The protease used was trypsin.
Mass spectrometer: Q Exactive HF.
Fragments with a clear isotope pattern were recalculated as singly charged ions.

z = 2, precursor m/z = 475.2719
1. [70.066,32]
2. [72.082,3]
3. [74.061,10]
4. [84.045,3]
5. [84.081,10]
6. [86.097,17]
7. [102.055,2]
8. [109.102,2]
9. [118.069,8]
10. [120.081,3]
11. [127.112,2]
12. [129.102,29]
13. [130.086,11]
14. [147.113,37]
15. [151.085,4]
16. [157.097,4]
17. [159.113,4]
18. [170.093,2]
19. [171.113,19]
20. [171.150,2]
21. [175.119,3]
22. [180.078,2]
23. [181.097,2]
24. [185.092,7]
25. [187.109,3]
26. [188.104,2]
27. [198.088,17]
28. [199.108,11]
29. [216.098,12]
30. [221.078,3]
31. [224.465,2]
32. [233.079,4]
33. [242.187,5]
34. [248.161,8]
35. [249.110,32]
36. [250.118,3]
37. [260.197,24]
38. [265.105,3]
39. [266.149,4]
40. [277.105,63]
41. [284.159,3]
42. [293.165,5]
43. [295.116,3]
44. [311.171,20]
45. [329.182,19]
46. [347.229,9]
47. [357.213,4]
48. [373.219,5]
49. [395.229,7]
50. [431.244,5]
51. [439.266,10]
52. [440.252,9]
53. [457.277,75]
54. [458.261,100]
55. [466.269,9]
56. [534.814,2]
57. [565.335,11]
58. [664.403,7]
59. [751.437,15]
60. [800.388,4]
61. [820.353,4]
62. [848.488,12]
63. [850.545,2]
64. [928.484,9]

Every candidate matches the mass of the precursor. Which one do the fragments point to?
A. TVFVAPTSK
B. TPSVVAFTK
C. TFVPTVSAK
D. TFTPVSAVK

Answer: B

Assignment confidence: almost certain
Peak identities: {"70.066": "imm P", "72.082": "imm V", "74.061": "a1", "84.081": "imm K-NH3", "120.081": "imm F", "129.102": "y1-H2O", "130.086": "y1-NH3", "147.113": "y1", "171.113": "a2", "181.097": "b2-H2O", "199.108": "b2", "248.161": "y2", "266.149": "internal PSV-H2O", "284.159": "internal PSV", "357.213": "internal SVVA", "395.229": "y3", "466.269": "y4", "565.335": "y5", "664.403": "y6", "751.437": "y7", "848.488": "y8"}